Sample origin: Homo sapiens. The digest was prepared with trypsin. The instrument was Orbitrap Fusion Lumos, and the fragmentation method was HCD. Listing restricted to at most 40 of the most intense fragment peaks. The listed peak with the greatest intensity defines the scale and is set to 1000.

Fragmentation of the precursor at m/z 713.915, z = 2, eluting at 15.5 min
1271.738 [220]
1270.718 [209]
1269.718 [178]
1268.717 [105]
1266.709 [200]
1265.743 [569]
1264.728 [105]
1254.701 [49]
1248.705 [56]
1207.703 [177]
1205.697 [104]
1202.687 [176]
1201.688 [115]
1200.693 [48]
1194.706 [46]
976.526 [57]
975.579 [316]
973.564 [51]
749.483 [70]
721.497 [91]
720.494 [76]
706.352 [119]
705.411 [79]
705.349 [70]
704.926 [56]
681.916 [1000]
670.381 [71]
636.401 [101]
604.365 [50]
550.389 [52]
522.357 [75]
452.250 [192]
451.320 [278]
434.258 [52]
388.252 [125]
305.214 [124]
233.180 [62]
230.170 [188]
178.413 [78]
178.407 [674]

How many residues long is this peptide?
It contains 7 residues.

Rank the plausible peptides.
(+304.21)-M(+15.99)PEINAK(+304.21)
Confidence in the match: near certain

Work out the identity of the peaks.
305.214 = cleaved tag, 451.320 = y1, 452.250 = b1, 522.357 = y2, 636.401 = y3, 681.916 = parent-64^2+, 749.483 = y4, 975.579 = y6

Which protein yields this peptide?
Homocysteine-responsive endoplasmic reticulum-resident ubiquitin-like domain member 1 protein (HERPUD1, Q15011), residues 94 to 100.

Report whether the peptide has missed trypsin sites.
The peptide contains none.

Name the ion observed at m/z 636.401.
The ion y3 accounts for m/z 636.401: the last 3 residues (NAK), charge 1+.